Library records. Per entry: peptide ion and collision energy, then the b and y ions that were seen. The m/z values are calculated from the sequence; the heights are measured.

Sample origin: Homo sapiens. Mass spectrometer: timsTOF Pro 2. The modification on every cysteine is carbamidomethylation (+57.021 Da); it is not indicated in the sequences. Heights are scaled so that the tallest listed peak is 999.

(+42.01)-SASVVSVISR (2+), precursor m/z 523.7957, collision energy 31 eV
262.151 [131] <y2>
288.119 [96] <b3>
375.235 [129] <y3>
387.187 [81] <b4>
474.303 [154] <y4>
561.336 [969] <y5>
660.404 [999] <y6>
759.472 [328] <y7>
846.504 [150] <y8>

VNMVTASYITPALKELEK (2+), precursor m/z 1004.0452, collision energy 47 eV
214.119 [658] <b2>
345.159 [746] <b3>
389.239 [999] <y3>
444.228 [721] <b4>
518.282 [379] <y4>
545.275 [734] <b5>
616.312 [822] <b6>
646.377 [139] <y5>
759.461 [658] <y6>
866.408 [329] <b8>
927.551 [607] <y8>
979.492 [683] <b9>
1028.599 [594] <y9>
1141.683 [923] <y10>
1248.629 [506] <b12>
1304.746 [430] <y11>
1391.778 [152] <y12>
1462.815 [152] <y13>
1563.863 [139] <y14>
1662.931 [683] <y15>

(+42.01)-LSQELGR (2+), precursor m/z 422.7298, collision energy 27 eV
232.140 [252] <y2>
243.134 [406] <b2>
345.224 [327] <y3>
371.193 [238] <b3>
474.267 [303] <y4>
602.326 [999] <y5>
689.358 [70] <y6>

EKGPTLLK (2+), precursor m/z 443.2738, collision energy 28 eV
260.197 [481] <y2>
373.281 [518] <y3>
412.219 [460] <b4>
571.381 [80] <y5>
628.403 [999] <y6>